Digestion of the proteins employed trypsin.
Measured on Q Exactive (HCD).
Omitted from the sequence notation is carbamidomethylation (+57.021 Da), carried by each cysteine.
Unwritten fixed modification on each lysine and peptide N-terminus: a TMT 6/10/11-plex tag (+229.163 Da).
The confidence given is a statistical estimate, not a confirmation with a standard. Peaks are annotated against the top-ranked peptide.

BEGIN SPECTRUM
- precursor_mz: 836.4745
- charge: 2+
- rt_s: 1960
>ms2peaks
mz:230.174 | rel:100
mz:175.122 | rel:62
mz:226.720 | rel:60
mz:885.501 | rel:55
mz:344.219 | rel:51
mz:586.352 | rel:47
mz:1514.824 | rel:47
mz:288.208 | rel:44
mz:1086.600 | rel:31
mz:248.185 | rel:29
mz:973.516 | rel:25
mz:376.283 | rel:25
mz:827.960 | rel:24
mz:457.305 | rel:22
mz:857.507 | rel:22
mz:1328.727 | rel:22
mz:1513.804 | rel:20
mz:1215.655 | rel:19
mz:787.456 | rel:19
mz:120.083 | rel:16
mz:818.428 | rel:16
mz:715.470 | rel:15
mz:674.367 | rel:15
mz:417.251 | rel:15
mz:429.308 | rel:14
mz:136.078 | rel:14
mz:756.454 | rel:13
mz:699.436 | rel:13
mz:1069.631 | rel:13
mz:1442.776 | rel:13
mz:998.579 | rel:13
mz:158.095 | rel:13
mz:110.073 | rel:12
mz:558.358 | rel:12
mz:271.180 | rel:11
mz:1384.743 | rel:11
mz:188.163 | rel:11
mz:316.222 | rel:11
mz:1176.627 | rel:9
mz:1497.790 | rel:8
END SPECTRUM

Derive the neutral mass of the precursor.
M = (m/z − 1.00728) × 2 = 1670.934 Da.

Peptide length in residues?
The peptide has 13 residues.

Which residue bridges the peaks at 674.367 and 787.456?
The peaks are 113.089 apart, matching leucine or isoleucine (L/I) with residue mass 113.084.

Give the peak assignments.
ion	m/z
y1 +R	175.122
y2 +L	288.208
y3 +E	417.251
y6 +AGE	674.367
y7 +I	787.456
y9 +GE	973.516
y10 +L	1086.600
y11 +E	1215.655
y12 +L	1328.727
b1 +N	344.219
b2 +L	457.305
b3 +E	586.352
b4 +L	699.436
b5 +G	756.454
b6 +E	885.501
b7 +I	998.579
b8 +A	1069.631
b11 +GEE	1384.743
y1-NH3	158.095
y2-NH3	271.180
a1	316.222
a2	429.308
a3	558.358
a6	857.507
prec-NH3++	827.960
intact tag	230.174

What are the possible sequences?
NLELGEIAGEELR (confidence 99%)

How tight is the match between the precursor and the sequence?
Referenced to the computed m/z of 836.4594, the error is +18.1 ppm.

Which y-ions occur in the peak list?
y1, y2, y3, y6, y7, y9, y10, y11 and y12.

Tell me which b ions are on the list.
b1, b2, b3, b4, b5, b6, b7, b8 and b11.

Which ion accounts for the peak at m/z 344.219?
Peak m/z 344.219 -> b1: the first residue (N), charge 1+.